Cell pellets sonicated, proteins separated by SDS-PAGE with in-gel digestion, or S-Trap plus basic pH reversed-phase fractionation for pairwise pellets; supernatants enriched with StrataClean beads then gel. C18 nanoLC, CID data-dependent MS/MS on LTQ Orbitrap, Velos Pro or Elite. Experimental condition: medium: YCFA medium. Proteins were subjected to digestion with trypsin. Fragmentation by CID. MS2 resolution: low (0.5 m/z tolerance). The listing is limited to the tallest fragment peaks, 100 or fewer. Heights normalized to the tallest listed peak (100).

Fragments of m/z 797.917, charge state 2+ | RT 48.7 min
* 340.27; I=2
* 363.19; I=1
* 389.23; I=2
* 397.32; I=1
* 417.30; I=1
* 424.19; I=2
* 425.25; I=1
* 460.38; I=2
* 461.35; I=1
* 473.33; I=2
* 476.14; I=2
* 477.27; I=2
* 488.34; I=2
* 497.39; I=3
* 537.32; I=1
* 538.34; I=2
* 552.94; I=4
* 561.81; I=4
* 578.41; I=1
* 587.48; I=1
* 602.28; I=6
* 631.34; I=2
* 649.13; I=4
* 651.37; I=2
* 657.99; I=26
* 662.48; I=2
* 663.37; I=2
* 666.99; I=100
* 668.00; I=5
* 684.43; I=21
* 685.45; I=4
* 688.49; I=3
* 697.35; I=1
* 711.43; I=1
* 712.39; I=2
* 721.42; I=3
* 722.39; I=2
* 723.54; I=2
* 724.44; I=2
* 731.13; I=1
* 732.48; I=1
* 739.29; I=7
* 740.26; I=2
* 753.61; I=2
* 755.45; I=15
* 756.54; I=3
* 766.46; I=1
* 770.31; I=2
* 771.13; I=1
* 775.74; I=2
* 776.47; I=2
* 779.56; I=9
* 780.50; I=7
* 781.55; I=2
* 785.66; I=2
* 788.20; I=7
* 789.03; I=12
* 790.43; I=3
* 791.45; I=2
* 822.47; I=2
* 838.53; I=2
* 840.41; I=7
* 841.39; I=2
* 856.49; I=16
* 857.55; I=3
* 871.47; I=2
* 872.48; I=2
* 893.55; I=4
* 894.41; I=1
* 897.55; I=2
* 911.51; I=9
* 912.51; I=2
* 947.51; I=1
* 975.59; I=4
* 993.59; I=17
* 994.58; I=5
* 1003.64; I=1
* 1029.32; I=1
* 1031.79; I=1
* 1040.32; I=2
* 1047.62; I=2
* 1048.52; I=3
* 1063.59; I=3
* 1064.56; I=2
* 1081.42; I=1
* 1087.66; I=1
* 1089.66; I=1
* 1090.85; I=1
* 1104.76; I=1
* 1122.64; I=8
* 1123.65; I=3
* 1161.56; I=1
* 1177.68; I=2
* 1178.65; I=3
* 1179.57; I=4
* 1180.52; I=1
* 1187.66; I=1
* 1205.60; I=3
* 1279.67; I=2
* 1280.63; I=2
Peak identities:
684.43,y6
755.45,y7
856.49,y8
993.59,y9
497.39,y9++
1122.64,y10
561.81,y10++
666.99,y12++
602.28,b5
739.29,b6
840.41,b7
911.51,b8
1178.65,b11
975.59,y9-H2O
657.99,y12-H2O++
721.42,b6-H2O
893.55,b8-H2O
1048.52,b10-NH3
789.03,prec-H2O++
685.45,y6 isotope
740.26,b6 isotope
756.54,y7 isotope
841.39,b7 isotope
857.55,y8 isotope
894.41,b8-H2O isotope
912.51,b8 isotope
994.58,y9 isotope
1123.65,y10 isotope
Candidate: FDPIEHTAPGIIER 99%
Monoisotopic mass: 1593.8151 Da | Share of listed intensity explained: 66% | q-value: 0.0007 | Source protein: ATP synthase subunit alpha (atpA, A0A1M6BYB3) | Location: 126-139 | Protein's organism: Butyrivibrio fibrisolvens | Measured neutral mass: 1593.819 Da | Residues whose order the peaks leave open: F1-D2, P3-I4, P9-I11, I12-R14